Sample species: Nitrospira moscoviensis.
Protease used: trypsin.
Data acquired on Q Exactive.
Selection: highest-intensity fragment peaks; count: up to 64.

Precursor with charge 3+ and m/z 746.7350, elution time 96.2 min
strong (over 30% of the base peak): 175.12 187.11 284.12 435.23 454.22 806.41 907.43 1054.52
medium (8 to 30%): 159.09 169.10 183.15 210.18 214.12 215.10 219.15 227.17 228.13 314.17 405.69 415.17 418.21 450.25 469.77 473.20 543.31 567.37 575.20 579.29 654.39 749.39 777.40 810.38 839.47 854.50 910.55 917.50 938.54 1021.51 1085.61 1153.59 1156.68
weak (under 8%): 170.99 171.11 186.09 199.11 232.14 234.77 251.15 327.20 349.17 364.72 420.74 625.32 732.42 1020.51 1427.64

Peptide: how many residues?
21 residues long.

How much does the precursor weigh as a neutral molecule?
Computed: 2237.183 Da. Method: (m/z − 1.00728) × 3.

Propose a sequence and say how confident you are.
1) SRLPLSGQVFVFTGGLEAFGR | 0.99

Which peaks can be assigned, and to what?
- y8, 806.41
- y1, 175.12
- y10, 1054.52
- b8, 839.47
- b9, 938.54
- y4, 450.25
- b10, 1085.61
- int(GGL), 228.13
- y11, 1153.59
- y7, 749.39
- b9^2, 469.77
- y5, 579.29
- b10^2, 543.31
- b5, 567.37
- b6, 654.39
- y2, 232.14
Probable co-eluting peptide: DVVNLTPADMC[+57.0215]LPPYDPYR, charge 3, m/z 746.01; its peaks: b2 215.10, b3 314.17, y3 435.23, y6 810.38, y7 907.43, y8 1020.51